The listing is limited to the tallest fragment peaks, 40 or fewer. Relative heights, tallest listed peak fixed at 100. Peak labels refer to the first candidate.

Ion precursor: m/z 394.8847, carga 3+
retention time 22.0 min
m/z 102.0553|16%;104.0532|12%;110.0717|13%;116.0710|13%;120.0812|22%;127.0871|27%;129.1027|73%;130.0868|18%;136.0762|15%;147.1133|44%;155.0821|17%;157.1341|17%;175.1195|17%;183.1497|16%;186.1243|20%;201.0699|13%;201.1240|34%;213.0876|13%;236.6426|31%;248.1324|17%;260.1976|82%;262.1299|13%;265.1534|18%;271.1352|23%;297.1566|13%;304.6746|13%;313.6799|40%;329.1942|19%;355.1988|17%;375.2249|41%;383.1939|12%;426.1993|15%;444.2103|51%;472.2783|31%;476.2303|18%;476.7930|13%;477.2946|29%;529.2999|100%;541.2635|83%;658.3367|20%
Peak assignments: y(1) +K (147.1133); y(2) +L (260.1976); y(3) +D (375.2249); y(4) +P (472.2783); y(4)^2+ (236.6426); y(5) +G (529.2999); y(5)^2+ (265.1534); b(2) +GK (186.1243); b(4) +EE (444.2103); b(5) +P (541.2635); b(5)^2+ (271.1352); y(1)-H2O (129.1027); y(1)-NH3 (130.0868); b(3)-H2O (297.1566); b(4)-H2O (426.1993); b(5)-H2O^2+ (262.1299); internal-GP-CO (127.0871); internal-GP (155.0821); internal-PD (213.0876); internal-IGPD (383.1939); immonium E (102.0553)
Assignment: GKEEPIGPDLK
Confidence in the match: firm
Formula: C52H87N13O18; Mass error: +2.6 ppm; Intensity explained: 67%; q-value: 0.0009

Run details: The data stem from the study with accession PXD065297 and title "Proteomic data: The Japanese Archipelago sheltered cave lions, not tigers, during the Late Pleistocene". Sample conditions: organism: Panthera tigris; material: bone; setting: modern museum specimen; extract: ammonium bicarbonate extraction, trypsin digestion. Digestion was done with trypsin. Run on Orbitrap Exploris 480, fragmented with HCD.